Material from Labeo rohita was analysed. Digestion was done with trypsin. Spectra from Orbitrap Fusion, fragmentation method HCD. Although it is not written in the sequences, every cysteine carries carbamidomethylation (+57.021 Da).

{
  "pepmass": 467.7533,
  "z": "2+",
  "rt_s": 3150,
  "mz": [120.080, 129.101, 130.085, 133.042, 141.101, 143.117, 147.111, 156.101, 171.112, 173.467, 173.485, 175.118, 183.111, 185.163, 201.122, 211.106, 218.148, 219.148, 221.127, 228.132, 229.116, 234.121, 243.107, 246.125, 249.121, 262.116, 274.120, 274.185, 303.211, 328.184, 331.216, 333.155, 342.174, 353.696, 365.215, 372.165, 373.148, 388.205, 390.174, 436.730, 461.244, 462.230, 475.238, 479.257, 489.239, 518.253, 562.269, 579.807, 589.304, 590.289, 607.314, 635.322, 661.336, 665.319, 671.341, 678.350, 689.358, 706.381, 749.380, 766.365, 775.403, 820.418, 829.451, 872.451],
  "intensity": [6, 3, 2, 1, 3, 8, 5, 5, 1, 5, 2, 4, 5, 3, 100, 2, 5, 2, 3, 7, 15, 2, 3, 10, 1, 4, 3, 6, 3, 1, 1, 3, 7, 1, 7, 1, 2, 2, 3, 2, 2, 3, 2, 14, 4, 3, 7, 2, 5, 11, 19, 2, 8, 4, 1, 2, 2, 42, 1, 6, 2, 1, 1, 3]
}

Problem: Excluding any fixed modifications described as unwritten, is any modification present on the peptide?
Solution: No, none.

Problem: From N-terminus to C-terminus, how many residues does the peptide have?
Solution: Residue count: 8.

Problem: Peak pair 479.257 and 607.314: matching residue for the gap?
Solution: Peak-to-peak difference 128.057; matches glutamine (Q), residue mass 128.059.

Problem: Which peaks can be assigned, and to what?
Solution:
201.122  a2
706.381  y6
607.314  y5
229.116  b2
479.257  y4
590.289  y5-NH3
342.174  internal-VQN
365.215  y3
228.132  internal-VQ
120.080  imm. F
218.148  y2
147.111  y1
489.239  internal-VQNF
262.116  internal-NF
462.230  y4-NH3
333.155  internal-NFA
243.107  internal-QN
390.174  internal-QNF
129.101  y1-H2O
689.358  y6-NH3
461.244  y4-H2O
130.085  y1-NH3
234.121  internal-NF-CO
211.106  b2-H2O
353.696  y6^2
328.184  b3

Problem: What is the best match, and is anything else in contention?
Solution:
  DIVQNFAK [99%]

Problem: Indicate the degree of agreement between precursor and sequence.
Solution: By calculation the m/z is 467.7533, which means an error of +0.1 ppm.

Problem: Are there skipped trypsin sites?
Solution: The peptide contains none.

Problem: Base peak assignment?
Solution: The ion a2 gives the peak at m/z 201.122; it corresponds to the first 2 residues (DI), charge 1+, minus CO.